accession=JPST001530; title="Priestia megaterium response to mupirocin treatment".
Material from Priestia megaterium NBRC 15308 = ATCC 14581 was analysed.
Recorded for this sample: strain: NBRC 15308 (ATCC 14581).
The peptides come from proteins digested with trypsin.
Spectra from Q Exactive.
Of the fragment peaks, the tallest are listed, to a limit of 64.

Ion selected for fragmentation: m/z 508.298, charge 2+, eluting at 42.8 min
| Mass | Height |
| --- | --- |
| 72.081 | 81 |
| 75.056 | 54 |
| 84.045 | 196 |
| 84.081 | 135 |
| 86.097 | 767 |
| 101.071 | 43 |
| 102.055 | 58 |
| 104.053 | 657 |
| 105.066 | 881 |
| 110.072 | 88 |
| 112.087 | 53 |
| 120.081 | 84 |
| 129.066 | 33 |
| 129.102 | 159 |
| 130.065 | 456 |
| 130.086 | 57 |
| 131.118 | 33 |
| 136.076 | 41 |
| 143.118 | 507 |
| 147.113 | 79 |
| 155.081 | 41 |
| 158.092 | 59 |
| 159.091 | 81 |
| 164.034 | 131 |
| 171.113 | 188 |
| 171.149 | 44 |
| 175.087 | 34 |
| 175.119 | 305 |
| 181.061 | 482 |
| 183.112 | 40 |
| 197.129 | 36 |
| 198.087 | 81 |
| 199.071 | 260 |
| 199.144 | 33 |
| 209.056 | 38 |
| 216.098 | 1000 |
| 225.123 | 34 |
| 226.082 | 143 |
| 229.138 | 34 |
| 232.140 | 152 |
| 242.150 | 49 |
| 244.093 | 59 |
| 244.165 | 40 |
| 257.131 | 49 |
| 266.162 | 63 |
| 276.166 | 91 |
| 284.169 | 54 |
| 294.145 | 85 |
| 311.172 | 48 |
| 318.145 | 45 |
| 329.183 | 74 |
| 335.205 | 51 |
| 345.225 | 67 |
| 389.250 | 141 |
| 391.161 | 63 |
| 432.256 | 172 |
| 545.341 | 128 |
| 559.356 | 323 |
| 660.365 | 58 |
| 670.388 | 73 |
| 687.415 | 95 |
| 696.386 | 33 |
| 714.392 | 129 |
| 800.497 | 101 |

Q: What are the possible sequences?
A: SQLQGILTR - high

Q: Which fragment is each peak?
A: 216.098 (b2), 86.097 (imm L/I), 559.356 (y5), 175.119 (y1), 199.071 (b2-NH3), 84.045 (imm Q-NH3), 389.250 (y3), 800.497 (y7), 687.415 (y6), 276.166 (y2), 198.087 (b2-H2O), 329.183 (b3), 670.388 (y6-NH3), 158.092 (y1-NH3), 112.087 (imm R-NH3), 335.205 (y6-H2O²⁺), 311.172 (b3-H2O), 101.071 (imm Q)
Looks chimeric with: ENLDLSAVR, 2+, precursor 508.77. Ions: 244.093 (b2), 345.225 (y3), 432.256 (y4), 545.341 (y5), 660.365 (y6)